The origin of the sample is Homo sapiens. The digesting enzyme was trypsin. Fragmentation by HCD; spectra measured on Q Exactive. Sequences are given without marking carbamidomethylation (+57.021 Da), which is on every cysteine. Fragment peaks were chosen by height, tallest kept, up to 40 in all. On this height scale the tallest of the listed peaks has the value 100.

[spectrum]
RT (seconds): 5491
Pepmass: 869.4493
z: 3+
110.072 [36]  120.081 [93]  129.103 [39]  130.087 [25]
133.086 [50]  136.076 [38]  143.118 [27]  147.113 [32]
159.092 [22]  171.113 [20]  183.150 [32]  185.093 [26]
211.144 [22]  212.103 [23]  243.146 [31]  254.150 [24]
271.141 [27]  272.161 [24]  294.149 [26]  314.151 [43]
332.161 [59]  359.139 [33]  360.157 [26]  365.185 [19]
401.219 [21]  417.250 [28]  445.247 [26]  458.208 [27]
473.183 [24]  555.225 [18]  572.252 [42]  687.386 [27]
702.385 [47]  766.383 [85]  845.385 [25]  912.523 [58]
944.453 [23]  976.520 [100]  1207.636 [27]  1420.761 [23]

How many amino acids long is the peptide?
A total of 22 residues.

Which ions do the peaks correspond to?
976.520 is y8; 120.081 is imm. F; 766.383 is y6; 332.161 is internal PSF; 912.523 is y8-CH4SO; 702.385 is y6-CH4SO; 314.151 is internal PSF-H2O; 572.252 is b5; 129.103 is y1-H2O; 359.139 is b3; 183.150 is internal LP-CO; 147.113 is y1; 458.208 is internal PM(+15.99)NV; 445.247 is internal PSFL; 360.157 is internal PFD; 294.149 is y2; 185.093 is internal PS; 845.385 is b8; 130.087 is y1-NH3; 473.183 is b4; 212.103 is b2; 944.453 is b9; 1420.761 is y12; 211.144 is internal LP; 555.225 is b5-NH3

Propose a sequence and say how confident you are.
1. NPM(+15.99)NVSSVVK(+114.04)PSFLPLPFDIM(+15.99)K | 99%

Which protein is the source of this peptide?
Zinc finger protein 844 (ZNF844, Q08AG5), residues 418 to 439.